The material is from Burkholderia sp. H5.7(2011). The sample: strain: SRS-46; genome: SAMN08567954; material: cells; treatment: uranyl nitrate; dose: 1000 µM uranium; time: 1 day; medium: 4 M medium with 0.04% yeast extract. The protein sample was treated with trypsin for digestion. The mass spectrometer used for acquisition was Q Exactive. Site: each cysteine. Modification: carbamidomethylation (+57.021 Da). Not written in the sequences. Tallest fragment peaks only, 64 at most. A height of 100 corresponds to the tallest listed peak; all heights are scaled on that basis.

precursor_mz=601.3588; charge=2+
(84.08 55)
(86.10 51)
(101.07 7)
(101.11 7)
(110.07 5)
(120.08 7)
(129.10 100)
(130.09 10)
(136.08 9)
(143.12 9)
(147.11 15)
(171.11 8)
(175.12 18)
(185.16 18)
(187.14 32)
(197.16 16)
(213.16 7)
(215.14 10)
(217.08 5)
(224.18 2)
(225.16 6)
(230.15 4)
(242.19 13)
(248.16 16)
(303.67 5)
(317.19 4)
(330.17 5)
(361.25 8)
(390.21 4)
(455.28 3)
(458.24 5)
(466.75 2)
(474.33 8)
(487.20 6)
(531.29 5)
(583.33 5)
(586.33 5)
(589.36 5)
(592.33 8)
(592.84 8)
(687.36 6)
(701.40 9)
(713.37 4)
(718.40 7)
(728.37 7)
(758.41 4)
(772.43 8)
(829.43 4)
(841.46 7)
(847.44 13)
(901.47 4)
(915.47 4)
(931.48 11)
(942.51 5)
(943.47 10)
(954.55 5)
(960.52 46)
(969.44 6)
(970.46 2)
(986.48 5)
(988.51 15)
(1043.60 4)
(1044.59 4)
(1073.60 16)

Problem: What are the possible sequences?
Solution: {"KILEEDILTK": "confident, 99%"}

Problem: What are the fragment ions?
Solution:
y1 147.11
y2 248.16
y3 361.25
y4 474.33
y5 589.36
y6 718.40
y7 847.44
y8 960.52
y9 1073.60
b2 242.19
b6 728.37
b7 841.46
b8 954.55
y1-H2O 129.10
y1-NH3 130.09
y2-H2O 230.15
y7-H2O 829.43
y8-H2O 942.51
b2-H2O 224.18
b2-NH3 225.16
a1 101.11
prec-NH3++ 592.84
LEED internal 487.20
imm K-NH3 84.08
imm L/I 86.10

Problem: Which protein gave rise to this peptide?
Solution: UPF0229 protein DM43_3557 (DM43_3557, A0AA89CII4, Burkholderia cepacia), residues 357 to 366; the same sequence is also encoded elsewhere (other genes: 9).

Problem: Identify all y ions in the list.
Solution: y1, y2, y3, y4, y5, y6, y7, y8 and y9.

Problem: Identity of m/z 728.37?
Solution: That peak, m/z 728.37, is b6: the first 6 residues (KILEED), charge 1+.